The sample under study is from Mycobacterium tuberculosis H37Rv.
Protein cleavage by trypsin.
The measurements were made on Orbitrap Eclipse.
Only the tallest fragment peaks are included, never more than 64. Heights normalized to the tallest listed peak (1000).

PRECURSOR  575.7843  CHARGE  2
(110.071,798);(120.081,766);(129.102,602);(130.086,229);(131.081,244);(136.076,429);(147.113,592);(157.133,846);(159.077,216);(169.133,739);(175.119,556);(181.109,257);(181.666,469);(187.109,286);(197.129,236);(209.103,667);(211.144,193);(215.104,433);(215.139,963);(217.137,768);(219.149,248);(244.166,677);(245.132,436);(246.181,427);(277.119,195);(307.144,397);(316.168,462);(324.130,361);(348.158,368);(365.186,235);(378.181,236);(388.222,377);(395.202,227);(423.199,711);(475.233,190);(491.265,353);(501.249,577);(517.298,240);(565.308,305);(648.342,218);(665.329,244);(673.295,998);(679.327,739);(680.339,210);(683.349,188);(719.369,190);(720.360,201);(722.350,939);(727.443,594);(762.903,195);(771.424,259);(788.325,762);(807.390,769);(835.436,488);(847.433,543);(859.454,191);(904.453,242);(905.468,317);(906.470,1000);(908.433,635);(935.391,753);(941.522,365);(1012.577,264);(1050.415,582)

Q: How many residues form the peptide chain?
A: A total of 11 residues.

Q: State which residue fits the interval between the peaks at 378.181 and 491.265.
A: The distance between the peaks is 113.084, which fits the residue mass of leucine or isoleucine (L/I), 113.084.

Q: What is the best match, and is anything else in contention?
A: ELTGAGMLAC[Carbamidomethyl]K
Probability: 99%

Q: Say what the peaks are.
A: 147.113 = y1+, 307.144 = y2+, 378.181 = y3+, 491.265 = y4+, 679.327 = y6+, 807.390 = y8+, 908.433 = y9+, 129.102 = y1-H2O+, 130.086 = y1-NH3+, 215.139 = a2+
Looks chimeric with: VDFDGDYYR/2 at m/z 575.25, with 175.119 = y1+, 215.104 = b2+, 501.249 = y3+, 673.295 = y5+, 788.325 = y6+, 935.391 = y7+, 1050.415 = y8+